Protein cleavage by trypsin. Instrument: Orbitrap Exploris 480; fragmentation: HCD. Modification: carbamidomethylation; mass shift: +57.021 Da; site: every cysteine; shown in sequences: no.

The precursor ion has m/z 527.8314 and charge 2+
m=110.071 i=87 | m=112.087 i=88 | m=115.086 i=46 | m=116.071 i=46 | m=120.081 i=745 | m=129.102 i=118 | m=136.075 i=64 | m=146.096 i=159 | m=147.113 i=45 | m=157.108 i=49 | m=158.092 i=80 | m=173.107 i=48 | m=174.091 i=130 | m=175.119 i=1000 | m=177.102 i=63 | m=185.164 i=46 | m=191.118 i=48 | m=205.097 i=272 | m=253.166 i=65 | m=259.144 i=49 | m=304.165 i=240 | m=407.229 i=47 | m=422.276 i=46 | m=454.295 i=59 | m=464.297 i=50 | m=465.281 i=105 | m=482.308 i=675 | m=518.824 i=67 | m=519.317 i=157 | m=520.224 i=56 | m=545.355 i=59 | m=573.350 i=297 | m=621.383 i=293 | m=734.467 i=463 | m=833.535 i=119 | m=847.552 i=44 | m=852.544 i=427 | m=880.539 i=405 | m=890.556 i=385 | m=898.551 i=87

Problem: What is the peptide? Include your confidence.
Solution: FGVIRPPLR
Probability correct: 99%

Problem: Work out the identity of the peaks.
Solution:
175.12 → y1
482.31 → y4
454.30 → y8++
205.10 → b2
304.17 → b3
573.35 → b5
880.54 → b8
157.11 → y1-H2O
158.09 → y1-NH3
464.30 → y4-H2O
465.28 → y4-NH3
621.38 → y5-NH3
734.47 → y6-NH3
833.54 → y7-NH3
890.56 → y8-NH3
177.10 → a2
545.36 → a5
852.54 → a8
518.82 → precursor-H2O++
519.32 → precursor-NH3++
112.09 → immonium R-NH3
120.08 → immonium F

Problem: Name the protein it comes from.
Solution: Cruciferin CRU4 (CRU4, P33522, Brassica napus), residues 255 to 263; it is shared, with other genes numbering 5.

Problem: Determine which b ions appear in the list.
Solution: b2, b3, b5 and b8.